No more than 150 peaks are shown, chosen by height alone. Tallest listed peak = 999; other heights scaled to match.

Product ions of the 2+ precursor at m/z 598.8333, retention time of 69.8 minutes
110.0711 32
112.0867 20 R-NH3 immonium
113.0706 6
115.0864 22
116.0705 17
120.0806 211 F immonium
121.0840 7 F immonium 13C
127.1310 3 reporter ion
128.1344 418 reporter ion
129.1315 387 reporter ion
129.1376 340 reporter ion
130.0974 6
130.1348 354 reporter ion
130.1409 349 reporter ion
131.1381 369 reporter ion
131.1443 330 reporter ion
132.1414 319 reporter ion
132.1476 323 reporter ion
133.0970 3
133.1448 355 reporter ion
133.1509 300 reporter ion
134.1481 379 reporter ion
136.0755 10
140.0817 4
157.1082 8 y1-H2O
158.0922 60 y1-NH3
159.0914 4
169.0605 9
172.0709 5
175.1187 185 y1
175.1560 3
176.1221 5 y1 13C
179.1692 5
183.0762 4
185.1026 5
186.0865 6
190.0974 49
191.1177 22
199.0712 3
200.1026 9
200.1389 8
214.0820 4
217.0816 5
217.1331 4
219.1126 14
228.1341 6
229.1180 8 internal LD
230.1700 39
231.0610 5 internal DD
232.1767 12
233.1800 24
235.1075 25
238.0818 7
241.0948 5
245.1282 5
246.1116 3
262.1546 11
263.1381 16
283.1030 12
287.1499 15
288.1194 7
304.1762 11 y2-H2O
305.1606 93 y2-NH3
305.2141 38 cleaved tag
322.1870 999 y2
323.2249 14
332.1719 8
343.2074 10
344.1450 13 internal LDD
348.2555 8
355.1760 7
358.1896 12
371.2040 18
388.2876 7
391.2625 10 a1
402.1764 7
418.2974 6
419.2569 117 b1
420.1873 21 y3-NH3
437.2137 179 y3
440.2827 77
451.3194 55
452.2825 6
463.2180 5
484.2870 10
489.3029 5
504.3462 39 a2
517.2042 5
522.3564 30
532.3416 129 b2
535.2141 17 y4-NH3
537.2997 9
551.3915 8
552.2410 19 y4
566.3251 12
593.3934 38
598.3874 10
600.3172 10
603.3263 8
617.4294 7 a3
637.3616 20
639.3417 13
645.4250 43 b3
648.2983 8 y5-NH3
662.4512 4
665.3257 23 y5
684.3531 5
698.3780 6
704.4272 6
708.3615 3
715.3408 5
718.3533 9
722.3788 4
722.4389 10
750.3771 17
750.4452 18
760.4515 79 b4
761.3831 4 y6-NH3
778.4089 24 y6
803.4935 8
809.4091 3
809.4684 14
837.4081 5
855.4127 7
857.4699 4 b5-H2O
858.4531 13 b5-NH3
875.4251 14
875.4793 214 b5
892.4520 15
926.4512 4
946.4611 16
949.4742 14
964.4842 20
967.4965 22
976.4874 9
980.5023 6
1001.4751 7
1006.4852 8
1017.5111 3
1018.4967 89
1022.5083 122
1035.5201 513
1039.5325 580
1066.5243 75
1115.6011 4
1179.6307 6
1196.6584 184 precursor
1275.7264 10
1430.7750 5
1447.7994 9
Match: [+304.2071]-NILDDFR, 0.99
PTMs: a TMTpro tag on the N-terminus | Formula: C47[13C]7H86N12[15N]2O16 | Backbone bonds with an ion: 6 of 6 | Source protein: dolichyl-diphosphooligosaccharide--protein glycotransferase (Stt3b, A0ABK0L9F4) | Location: 577-583 | Protein's organism: Rattus norvegicus | Order not fixed by the main ion series: none

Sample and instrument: Biological source: Rattus norvegicus. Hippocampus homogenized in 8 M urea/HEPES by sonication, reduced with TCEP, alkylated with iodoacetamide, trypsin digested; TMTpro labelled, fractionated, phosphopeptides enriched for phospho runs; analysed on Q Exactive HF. Sample conditions: material: hippocampus; time: aged (70 weeks old at start); tmt mix: ethanol gavage and water gavage rats; fraction: 24. Protein cleavage by trypsin. The instrument was Q Exactive HF.